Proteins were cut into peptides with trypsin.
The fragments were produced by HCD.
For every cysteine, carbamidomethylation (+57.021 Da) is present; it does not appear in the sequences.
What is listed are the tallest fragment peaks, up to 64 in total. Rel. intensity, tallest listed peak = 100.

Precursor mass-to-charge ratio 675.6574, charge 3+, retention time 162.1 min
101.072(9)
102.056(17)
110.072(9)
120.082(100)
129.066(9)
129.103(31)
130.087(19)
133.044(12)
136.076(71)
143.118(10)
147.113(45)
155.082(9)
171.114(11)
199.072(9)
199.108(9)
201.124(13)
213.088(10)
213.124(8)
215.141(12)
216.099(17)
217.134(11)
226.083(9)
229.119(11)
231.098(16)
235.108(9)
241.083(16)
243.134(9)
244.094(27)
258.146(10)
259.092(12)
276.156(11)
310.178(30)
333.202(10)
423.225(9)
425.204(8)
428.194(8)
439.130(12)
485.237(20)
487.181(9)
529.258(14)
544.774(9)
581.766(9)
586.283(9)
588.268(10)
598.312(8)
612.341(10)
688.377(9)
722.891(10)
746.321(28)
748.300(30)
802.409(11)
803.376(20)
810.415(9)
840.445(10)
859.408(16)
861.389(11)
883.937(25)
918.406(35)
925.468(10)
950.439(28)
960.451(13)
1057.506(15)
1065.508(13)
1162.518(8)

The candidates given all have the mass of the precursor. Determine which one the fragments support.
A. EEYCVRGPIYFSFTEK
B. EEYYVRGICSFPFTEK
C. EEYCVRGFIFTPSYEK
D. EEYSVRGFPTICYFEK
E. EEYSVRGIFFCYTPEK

The answer is D. Matched b and y ions per candidate: 5 for A, 5 for B, 5 for C, 13 for D and 5 for E.

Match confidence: high
Fragment ions: y1 at 147.113 | y2 at 276.156 | y3 at 423.225 | y4 at 586.283 | y5 at 746.321 | y6 at 859.408 | y7 at 960.451 | y8 at 1057.506 | y8++ at 529.258 | y13++ at 802.409 | y14++ at 883.937 | b2 at 259.092 | b9 at 1065.508 | y1-H2O at 129.103 | y1-NH3 at 130.087 | y2-H2O at 258.146 | b2-H2O at 241.083 | b7-H2O at 803.376 | b8-H2O at 950.439 | a1 at 102.056 | a2 at 231.098 | internal-PT-CO at 171.114 | internal-PT at 199.108 | internal-TI at 215.141 | imm(F) at 120.082 | imm(C(cam)) at 133.044 | imm(Y) at 136.076